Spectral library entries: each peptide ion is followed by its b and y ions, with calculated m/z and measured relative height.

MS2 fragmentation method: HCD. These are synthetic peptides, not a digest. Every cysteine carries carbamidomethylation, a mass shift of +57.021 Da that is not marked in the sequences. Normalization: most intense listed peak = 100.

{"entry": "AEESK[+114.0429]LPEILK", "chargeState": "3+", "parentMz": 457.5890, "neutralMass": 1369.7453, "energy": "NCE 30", "x": [147.113, 201.087, 260.197, 300.192, 330.130, 373.281, 417.162, 477.803, 502.324, 521.319, 599.376, 659.299, 712.460, 772.384, 954.598, 998.479], "y": [11, 40, 11, 28, 6, 12, 3, 2, 9, 4, 100, 7, 17, 3, 1, 1], "ann": ["y1", "b2", "y2", "y5++", "b3", "y3", "b4", "y7++", "y4", "y8++", "y5", "b5", "y6", "b6", "y7", "b8"]}

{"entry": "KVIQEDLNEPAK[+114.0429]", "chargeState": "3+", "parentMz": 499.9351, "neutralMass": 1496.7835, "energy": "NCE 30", "x": [215.126, 228.171, 261.156, 299.682, 332.193, 341.255, 357.195, 429.246, 469.313, 535.280, 558.288, 598.356, 672.331, 713.383, 826.467, 940.510, 1069.552], "y": [17, 4, 50, 1, 35, 15, 4, 100, 8, 10, 5, 7, 7, 51, 26, 30, 11], "ann": ["y3++", "b2", "y1", "b5++", "y2", "b3", "b6++", "y3", "b4", "b9++", "y4", "b5", "y5", "b6", "b7", "b8", "b9"]}

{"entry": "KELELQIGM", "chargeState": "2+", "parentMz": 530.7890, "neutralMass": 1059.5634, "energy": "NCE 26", "x": [150.058, 207.080, 320.164, 371.211, 427.753, 448.222, 456.263, 500.271, 561.307, 613.356, 741.414, 854.498, 911.520], "y": [42, 98, 37, 22, 6, 10, 14, 18, 9, 30, 100, 95, 43], "ann": ["y1", "y2", "y3", "b6++", "b7++", "y4", "b8++", "b4", "y5", "b5", "b6", "b7", "b8"]}

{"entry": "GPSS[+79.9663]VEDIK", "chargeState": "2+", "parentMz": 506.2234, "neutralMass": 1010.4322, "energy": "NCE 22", "x": [147.113, 155.081, 242.114, 260.197, 375.224, 477.713, 504.266, 603.335, 752.250, 770.333, 857.365], "y": [38, 23, 10, 100, 9, 25, 27, 11, 49, 16, 30], "ann": ["y1", "b2", "b3", "y2", "y3", "y8++", "y4", "y5", "b7", "y6", "y7"]}

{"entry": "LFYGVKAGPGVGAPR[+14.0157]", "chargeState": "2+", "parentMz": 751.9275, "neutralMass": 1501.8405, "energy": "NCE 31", "x": [189.135, 261.160, 286.187, 357.224, 414.246, 424.223, 462.275, 481.245, 511.809, 513.314, 540.320, 570.336, 573.819, 580.313, 621.851, 667.389, 695.385, 708.408, 724.410, 779.445, 795.447, 836.466, 923.542, 1022.611, 1079.632, 1089.609, 1217.668, 1242.695], "y": [5, 25, 6, 1, 10, 4, 30, 24, 10, 2, 19, 2, 1, 12, 51, 31, 21, 4, 88, 22, 100, 6, 68, 7, 24, 2, 2, 15], "ann": ["y1", "b2", "y2", "y3", "y4", "b3", "y10++", "b4", "y11++", "y5", "y12++", "y6", "b12++", "b5", "y13++", "y7", "y14++", "b6", "y8", "b7", "y9", "b8", "y10", "y11", "y12", "b11", "b13", "y13"]}

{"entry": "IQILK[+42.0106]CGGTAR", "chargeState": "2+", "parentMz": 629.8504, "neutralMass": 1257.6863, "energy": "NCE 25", "x": [175.119, 242.150, 246.156, 347.204, 355.234, 396.195, 404.225, 452.737, 461.247, 468.318, 509.279, 573.308, 621.277, 638.424, 791.383, 798.454, 904.467, 912.497, 1017.551, 1145.609], "y": [4, 90, 2, 3, 41, 3, 3, 7, 14, 10, 24, 20, 45, 12, 52, 4, 64, 1, 100, 2], "ann": ["y1", "b2", "y2", "y3", "b3", "y7++", "y4", "y8++", "y5", "b4", "y9++", "y10++", "y6", "b5", "y7", "b6", "y8", "b8", "y9", "y10"]}

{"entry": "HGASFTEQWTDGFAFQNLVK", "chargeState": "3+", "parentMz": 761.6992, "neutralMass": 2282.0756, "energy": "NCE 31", "x": [147.113, 195.088, 246.181, 473.308, 500.225, 522.730, 601.273, 601.367, 730.315, 748.435, 819.472, 858.374, 1023.562, 1044.453, 1138.589, 1239.637, 1317.549], "y": [19, 11, 18, 13, 24, 14, 19, 9, 35, 44, 51, 100, 36, 22, 32, 22, 15], "ann": ["y1", "b2", "y2", "y4", "b5", "b9++", "b6", "y5", "b7", "y6", "y7", "b8", "y9", "b9", "y10", "y11", "b12"]}

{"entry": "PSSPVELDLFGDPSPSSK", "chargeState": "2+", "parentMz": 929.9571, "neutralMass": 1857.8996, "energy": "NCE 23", "x": [147.113, 185.092, 234.145, 272.124, 418.230, 468.245, 597.288, 602.314, 710.372, 717.341, 774.363, 794.399, 825.399, 837.915, 881.431, 921.431, 938.483, 1034.515, 1085.551, 1142.573, 1149.542, 1257.600, 1262.626, 1391.669, 1441.685, 1587.790], "y": [2, 5, 2, 15, 18, 10, 14, 100, 17, 8, 30, 31, 18, 30, 3, 59, 13, 19, 12, 2, 23, 56, 14, 10, 4, 11], "ann": ["y1", "b2", "y2", "b3", "y4", "b5", "b6", "y6", "b7", "y7", "y8", "y15++", "b8", "y16++", "y17++", "y9", "b9", "y10", "b10", "b11", "y11", "b12", "y12", "y13", "b14", "y15"]}

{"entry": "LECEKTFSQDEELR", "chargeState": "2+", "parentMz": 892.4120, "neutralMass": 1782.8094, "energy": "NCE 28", "x": [288.203, 403.165, 532.207, 546.288, 626.812, 761.350, 771.349, 835.870, 876.406, 908.418, 1023.474, 1124.522, 1252.617], "y": [25, 25, 25, 25, 12, 25, 100, 25, 50, 12, 50, 100, 38], "ann": ["y2", "b3", "b4", "y4", "y10++", "b6", "y12++", "y13++", "y7", "b7", "y8", "y9", "y10"]}

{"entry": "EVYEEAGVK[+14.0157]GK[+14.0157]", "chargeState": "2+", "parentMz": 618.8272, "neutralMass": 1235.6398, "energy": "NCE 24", "x": [161.128, 218.150, 229.118, 360.261, 392.182, 423.240, 504.772, 516.350, 521.224, 554.306, 587.388, 650.267, 716.430, 721.304, 845.473, 877.394, 1008.536], "y": [4, 10, 27, 6, 10, 7, 100, 19, 12, 25, 30, 9, 32, 7, 26, 6, 46], "ann": ["y1", "y2", "b2", "y3", "b3", "y8++", "y9++", "y5", "b4", "y10++", "y6", "b5", "y7", "b6", "y8", "b8", "y9"]}